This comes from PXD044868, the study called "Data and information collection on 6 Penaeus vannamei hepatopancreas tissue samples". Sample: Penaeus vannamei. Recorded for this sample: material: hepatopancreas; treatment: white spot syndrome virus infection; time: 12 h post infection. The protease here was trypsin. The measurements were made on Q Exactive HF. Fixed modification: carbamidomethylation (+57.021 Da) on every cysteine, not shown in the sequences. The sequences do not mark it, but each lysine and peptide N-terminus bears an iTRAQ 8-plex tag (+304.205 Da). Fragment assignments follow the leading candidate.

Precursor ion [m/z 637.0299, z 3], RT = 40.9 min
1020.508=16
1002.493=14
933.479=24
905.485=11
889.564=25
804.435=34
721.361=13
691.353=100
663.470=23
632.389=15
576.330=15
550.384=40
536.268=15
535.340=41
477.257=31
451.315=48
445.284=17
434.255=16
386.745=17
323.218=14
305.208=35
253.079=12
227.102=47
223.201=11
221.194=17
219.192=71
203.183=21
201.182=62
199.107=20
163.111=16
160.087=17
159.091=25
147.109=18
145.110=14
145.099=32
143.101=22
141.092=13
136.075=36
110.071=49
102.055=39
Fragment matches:
* 550.384 = y2+
* 663.470 = y3+
* 889.564 = y5+
* 445.284 = y5++
* 477.257 = b2+
* 576.330 = b3+
* 691.353 = b4+
* 804.435 = b5+
* 933.479 = b6+
* 1020.508 = b7+
* 1002.493 = b7-H2O+
* 905.485 = a6+
* 102.055 = imm(E)
Match: GDVDLESPEIKV (0.99)
Elemental formula: C70[13C]14H141N19[15N]2O28
Theoretical neutral mass: 1908.0665 Da
Bond coverage: 8 of 11
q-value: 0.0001
Measured neutral mass: 1908.068 Da
Peptide ends: one end was not made by the enzyme
Order not fixed by the main ion series: G1-D2, P8-E9, K11-V12